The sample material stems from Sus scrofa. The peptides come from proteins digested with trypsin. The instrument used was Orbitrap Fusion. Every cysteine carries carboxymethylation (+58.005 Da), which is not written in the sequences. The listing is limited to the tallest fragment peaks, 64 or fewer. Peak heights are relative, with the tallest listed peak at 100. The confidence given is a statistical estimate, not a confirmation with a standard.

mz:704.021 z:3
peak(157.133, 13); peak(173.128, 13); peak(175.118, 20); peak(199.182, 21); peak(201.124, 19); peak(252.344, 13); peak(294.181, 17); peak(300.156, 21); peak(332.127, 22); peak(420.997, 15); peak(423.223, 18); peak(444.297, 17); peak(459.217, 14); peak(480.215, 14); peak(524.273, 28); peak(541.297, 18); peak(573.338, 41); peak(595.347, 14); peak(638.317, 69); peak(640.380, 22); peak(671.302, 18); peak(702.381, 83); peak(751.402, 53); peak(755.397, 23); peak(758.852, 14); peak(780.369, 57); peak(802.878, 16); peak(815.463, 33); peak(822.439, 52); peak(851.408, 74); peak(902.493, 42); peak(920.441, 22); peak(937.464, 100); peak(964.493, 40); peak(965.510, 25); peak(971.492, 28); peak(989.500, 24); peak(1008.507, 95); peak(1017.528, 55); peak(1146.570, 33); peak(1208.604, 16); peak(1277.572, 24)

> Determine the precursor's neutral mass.
Multiplying (m/z − 1.00728) by 3 gives a neutral mass of 2109.041 Da.

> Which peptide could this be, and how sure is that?
FRDFVDALEDSLEEVAVR
P(correct): 99%

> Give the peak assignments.
175.118 y1, 300.156 internal DAL, 444.297 y4, 573.338 y5, 702.381 y6, 780.369 b6, 815.463 y7, 851.408 b7, 902.493 y8, 964.493 b8, 1017.528 y9, 1146.570 y10, 1277.572 b11-H2O

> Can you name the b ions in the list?
b6, b7 and b8.

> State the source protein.
PBX homeobox interacting protein 1 (PBXIP1, A0A8D1LQX8), residues 699 to 716; it is shared, with other genes numbering 8.

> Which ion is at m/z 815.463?
The signal at m/z 815.463 is annotated y7: the last 7 residues (LEEVAVR), charge 1+.